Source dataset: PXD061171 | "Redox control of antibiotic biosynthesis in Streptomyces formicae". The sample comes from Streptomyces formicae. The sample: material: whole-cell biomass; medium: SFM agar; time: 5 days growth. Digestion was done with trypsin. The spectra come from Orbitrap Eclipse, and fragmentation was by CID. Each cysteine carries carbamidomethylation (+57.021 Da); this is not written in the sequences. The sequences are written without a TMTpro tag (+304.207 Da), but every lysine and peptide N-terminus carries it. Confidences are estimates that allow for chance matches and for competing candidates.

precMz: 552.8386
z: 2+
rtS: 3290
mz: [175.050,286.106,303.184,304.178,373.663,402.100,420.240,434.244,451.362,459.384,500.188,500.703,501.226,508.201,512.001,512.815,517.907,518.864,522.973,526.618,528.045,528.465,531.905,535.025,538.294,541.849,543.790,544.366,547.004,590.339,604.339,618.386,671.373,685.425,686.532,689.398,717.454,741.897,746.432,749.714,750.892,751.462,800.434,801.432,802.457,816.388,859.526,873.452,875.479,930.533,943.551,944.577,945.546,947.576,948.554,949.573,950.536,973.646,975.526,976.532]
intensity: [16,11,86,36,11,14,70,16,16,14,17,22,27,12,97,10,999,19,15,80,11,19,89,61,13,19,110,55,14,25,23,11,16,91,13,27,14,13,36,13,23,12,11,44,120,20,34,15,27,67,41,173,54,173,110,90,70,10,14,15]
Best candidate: DAVVGIAR
ID confidence: 90%
Modified residues: only the fixed ones
Elemental formula: C42[13C]7H86N12[15N]2O14
Share of listed intensity explained: 11%
Bonds covered: 6 of 7
Protein's organism: Streptomyces formicae
Neutral mass: 1103.663 Da
Stretches of unproven order: A2-V3
Interpreted peaks: 420.24 is b1, 590.34 is b3, 671.37 is b4-H2O, 685.43 is y7, 689.40 is b4, 746.43 is b5, 859.53 is b6, 930.53 is b7